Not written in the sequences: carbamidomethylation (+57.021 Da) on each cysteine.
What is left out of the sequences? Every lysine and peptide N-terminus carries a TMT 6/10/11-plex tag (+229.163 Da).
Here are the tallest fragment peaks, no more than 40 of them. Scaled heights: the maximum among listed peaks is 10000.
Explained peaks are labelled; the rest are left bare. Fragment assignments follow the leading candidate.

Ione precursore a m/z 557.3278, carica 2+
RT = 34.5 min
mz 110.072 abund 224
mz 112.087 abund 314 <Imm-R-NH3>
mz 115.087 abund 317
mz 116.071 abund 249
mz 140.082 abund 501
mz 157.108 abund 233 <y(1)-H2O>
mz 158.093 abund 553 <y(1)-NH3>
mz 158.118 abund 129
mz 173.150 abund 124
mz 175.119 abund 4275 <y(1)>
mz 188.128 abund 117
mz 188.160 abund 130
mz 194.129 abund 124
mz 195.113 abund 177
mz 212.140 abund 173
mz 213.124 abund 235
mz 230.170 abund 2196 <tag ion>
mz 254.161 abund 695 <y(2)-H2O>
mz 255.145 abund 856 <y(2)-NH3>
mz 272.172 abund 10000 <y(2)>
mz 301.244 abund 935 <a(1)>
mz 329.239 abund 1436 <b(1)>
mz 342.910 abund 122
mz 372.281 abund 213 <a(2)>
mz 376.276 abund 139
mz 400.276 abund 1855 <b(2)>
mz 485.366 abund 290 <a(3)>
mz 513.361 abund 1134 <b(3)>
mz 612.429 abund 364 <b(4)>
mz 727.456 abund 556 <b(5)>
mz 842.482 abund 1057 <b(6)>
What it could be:
1. VAIVDDPR (0.99)
Mods: only the fixed ones | Calculated monoisotopic mass: 1112.6393 Da | Share of listed intensity explained: 91% | Bond coverage: 7 of 7 | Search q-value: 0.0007 | Organism: Mus musculus | Observed mass: 1112.641 Da | Stretches of unproven order: none

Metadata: Material from Mus musculus was analysed. Proteins were subjected to digestion with trypsin. Note that the data were acquired on Q Exactive with HCD fragmentation.